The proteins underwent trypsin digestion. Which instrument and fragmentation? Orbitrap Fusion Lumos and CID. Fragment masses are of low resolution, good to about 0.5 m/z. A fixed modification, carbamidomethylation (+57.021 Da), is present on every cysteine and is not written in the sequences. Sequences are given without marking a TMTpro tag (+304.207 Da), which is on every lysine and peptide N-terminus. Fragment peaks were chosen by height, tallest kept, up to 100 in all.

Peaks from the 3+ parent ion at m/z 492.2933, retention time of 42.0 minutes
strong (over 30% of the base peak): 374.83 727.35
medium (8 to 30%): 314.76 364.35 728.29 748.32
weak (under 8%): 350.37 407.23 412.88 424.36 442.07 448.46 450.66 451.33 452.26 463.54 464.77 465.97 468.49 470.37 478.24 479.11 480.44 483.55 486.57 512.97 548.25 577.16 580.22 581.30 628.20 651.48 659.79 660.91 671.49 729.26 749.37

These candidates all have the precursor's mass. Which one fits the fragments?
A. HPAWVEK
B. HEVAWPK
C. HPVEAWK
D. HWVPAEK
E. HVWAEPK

D: HWVPAEK. Number of matched b and y ions: 6 for A, 4 for B, 4 for C, 14 for D and 8 for E.

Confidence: firm, 99%
Assigned peaks:
451.33	y1
580.22	y2
651.48	y3
748.32	y4
374.83	y4²⁺
424.36	y5²⁺
442.07	b1
314.76	b2²⁺
727.35	b3
364.35	b3²⁺
448.46	b5²⁺
512.97	b6²⁺
452.26	y1 isotope
581.30	y2 isotope
728.29	b3 isotope
749.37	y4 isotope